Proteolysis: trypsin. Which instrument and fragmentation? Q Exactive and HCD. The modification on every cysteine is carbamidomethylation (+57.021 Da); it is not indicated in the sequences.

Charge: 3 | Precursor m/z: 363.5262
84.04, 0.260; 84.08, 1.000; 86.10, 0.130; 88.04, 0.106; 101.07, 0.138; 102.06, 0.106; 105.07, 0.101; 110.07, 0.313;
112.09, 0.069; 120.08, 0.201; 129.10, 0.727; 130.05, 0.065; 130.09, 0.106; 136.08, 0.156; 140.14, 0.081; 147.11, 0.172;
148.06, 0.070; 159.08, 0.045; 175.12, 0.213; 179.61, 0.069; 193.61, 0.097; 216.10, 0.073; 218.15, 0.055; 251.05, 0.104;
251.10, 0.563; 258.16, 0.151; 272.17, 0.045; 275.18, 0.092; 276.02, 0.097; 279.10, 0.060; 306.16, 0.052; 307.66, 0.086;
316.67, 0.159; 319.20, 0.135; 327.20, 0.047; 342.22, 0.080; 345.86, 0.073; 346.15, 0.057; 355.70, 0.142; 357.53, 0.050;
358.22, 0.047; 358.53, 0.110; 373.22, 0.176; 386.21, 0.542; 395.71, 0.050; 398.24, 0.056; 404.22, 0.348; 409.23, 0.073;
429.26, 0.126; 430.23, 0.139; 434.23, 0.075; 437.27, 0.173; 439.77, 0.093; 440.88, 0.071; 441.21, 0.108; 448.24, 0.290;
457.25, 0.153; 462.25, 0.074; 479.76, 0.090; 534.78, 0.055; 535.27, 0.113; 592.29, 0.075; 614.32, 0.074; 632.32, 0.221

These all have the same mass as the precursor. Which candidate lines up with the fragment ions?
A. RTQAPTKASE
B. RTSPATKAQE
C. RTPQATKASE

A, which is RTQAPTKASE.

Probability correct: 90%
Peak labels: 84.04 -> Imm-E-H2O, 84.08 -> Imm-K-NH3, 101.07 -> Imm-Q, 102.06 -> Imm-E, 112.09 -> Imm-R-NH3, 130.05 -> y1-H2O+, 148.06 -> y1+, 193.61 -> b3++, 258.16 -> b2+, 307.66 -> y6-H2O++, 316.67 -> y6++, 357.53 -> p-H2O+++, 358.22 -> a3+, 386.21 -> b3+, 429.26 -> a4+, 434.23 -> y4+, 457.25 -> b4+, 535.27 -> y5+, 614.32 -> y6-H2O+, 632.32 -> y6+